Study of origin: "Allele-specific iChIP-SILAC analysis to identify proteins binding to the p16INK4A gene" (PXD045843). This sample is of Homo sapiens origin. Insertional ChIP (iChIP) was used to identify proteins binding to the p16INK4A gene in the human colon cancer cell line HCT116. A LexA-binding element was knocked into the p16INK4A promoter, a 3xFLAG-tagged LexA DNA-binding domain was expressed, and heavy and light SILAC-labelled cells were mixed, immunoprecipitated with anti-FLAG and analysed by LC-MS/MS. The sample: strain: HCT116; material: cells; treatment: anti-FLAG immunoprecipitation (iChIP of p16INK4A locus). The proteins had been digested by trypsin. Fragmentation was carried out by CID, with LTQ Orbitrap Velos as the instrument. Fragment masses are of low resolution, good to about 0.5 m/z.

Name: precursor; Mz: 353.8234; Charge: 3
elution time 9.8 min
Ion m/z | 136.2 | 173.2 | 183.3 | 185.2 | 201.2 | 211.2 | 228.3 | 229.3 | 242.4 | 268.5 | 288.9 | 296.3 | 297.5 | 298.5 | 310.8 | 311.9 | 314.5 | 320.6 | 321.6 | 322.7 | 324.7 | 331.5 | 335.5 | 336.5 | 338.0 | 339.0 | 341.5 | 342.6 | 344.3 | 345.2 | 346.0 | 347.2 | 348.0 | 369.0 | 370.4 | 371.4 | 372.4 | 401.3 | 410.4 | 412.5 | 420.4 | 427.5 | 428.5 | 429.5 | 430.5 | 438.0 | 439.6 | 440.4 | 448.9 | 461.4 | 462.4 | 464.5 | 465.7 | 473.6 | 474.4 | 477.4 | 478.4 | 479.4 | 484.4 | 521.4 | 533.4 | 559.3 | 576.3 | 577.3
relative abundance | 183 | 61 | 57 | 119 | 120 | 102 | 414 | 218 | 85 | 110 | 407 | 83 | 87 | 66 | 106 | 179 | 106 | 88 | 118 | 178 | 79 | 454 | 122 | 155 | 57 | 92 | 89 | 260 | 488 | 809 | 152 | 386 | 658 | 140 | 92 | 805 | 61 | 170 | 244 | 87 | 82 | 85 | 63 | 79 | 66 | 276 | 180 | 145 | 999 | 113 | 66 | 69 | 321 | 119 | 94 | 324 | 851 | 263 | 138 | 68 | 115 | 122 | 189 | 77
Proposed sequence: YC[Carbamidomethyl]HDLGER[Label:13C(6)15N(4)]
Probability correct: 0.98
Other candidates: -
PTMs: carbamidomethylation on C2 and a heavy SILAC label on R8
Monoisotopic mass: 1058.4479 Da
Precursor mass error: +0.4 ppm
Explained intensity: 33%
Bonds covered: 5 of 7
Source protein: Myb-binding protein 1A (MYBBP1A, Q9BQG0)
Taxon: Homo sapiens
Measured neutral mass: 1058.448 Da
Stretches of unproven order: H3-D4, G6-E7
Peak annotations: 185.2 y1; 288.9 b4++; 345.2 b5++; 348.0 precursor-H2O+++; 369.0 y6++; 371.4 y3; 372.4 y3 isotope; 448.9 y7++; 484.4 y4; 576.3 b4; 577.3 b4 isotope